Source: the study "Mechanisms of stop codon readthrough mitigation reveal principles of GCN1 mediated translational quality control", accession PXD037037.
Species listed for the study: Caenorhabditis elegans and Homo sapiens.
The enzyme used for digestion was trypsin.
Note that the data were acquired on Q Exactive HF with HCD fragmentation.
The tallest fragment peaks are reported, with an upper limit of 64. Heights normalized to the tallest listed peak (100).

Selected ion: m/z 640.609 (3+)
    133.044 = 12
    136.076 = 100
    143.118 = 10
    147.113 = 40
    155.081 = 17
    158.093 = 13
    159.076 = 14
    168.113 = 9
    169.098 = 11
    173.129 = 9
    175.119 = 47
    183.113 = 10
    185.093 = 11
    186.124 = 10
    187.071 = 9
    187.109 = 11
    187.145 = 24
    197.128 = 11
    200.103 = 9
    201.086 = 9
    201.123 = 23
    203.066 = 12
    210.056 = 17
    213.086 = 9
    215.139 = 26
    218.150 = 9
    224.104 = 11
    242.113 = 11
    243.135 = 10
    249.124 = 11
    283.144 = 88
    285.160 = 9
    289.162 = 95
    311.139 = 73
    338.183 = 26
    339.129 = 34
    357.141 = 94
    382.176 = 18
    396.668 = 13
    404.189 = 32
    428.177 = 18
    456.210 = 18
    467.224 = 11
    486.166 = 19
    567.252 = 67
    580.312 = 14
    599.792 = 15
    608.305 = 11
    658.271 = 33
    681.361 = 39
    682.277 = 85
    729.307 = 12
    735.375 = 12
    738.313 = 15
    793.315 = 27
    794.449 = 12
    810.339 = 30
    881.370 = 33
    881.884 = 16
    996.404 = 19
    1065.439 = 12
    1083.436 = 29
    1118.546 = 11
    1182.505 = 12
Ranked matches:
* YFAPGSDVSDAQDYDGGR: 99%
Mods: none; Theoretical neutral mass: 1918.7969 Da; Backbone bonds with an ion: 12 of 17; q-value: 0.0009; Protein: Protein disulfide-isomerase A6 homolog (pdi-6, Q11067); Protein's organism: Caenorhabditis elegans
What each peak is: 136.076 imm. Y; 155.081 int(PG); 158.093 y1-NH3+; 159.076 int(DA-CO); 169.098 int(AP); 175.119 y1+; 187.071 int(DA); 187.109 int(VS); 200.103 int(AQ); 203.066 int(SD); 224.104 int(PGS-H2O); 242.113 int(PGS); 283.144 a2+; 289.162 y3+; 311.139 b2+; 357.141 int(PGSD); 382.176 b3+; 396.668 y7-H2O++; 404.189 y4+; 456.210 int(PGSDV); 567.252 y5+; 682.277 y6+; 738.313 b7+; 793.315 y7-NH3+; 810.339 y7+; 881.370 y8+; 996.404 y9+; 1083.436 y10+; 1182.505 y11+